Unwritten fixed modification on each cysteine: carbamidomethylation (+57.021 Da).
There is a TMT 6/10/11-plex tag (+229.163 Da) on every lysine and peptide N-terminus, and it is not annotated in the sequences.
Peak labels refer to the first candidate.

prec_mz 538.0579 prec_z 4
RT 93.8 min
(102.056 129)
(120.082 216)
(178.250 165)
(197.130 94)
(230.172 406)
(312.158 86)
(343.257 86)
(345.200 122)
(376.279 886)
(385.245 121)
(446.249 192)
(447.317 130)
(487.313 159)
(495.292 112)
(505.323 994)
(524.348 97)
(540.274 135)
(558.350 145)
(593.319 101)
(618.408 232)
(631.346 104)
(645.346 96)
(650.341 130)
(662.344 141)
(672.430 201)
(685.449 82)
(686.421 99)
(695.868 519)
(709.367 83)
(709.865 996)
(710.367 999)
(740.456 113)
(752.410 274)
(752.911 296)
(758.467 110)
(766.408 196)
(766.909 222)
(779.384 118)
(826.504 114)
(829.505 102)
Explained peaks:
b11²⁺ 13C: 710.367
b11²⁺: 709.865
y2: 505.323
y1: 376.279
tag ion: 230.172
y3: 618.408
b12²⁺ 13C: 766.909
immonium F: 120.082
b12²⁺: 766.408
b2: 446.249
y6²⁺: 487.313
b8²⁺: 540.274
b4: 650.341
immonium E: 102.056
b1: 345.200
b5: 779.384
b3: 593.319
b10²⁺: 645.346
Leading candidate: DTFGESGRPLELLEK, confident
Error: +9.0 ppm; Share of listed intensity explained: 66%; Bonds covered: 12 of 14; Stretches of unproven order: S6-R8

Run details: Taxon: Desulfitobacterium hafniense DCB-2. Sample details: strain: DCB-2; material: cells; extract: OFF-Gel peptide fraction; fraction: 01. The digesting enzyme was trypsin. Spectra were recorded on Orbitrap Fusion Lumos using HCD fragmentation.